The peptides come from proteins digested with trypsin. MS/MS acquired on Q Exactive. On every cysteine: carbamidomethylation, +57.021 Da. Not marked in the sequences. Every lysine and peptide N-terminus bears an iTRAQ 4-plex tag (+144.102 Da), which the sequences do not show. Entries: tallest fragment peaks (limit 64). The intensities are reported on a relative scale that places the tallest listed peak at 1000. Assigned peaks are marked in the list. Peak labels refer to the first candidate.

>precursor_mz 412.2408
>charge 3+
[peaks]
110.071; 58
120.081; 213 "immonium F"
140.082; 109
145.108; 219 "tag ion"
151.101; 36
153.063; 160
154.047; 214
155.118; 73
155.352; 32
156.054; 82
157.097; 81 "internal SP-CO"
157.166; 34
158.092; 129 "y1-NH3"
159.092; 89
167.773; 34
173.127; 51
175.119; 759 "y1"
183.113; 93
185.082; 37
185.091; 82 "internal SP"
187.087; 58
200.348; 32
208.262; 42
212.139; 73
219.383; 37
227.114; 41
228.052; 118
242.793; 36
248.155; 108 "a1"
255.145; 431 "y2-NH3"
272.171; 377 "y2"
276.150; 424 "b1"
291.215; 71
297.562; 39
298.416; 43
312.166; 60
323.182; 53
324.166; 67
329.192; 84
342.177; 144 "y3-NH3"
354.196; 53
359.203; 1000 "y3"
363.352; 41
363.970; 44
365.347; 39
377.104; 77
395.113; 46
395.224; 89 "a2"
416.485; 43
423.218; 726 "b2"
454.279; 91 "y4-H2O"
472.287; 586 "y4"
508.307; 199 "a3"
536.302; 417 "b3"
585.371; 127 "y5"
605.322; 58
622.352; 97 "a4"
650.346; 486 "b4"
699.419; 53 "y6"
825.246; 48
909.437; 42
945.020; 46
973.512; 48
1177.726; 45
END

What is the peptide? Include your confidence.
{"MFLNLLSPR": 0.99}

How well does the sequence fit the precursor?
From the calculated m/z, 412.2415, an error of -1.6 ppm follows.

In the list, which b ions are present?
b1, b2, b3 and b4.

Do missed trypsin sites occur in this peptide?
Missed sites: 0.

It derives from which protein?
GTP-binding protein 1 (Gtpbp1, O08582), residues 378 to 386.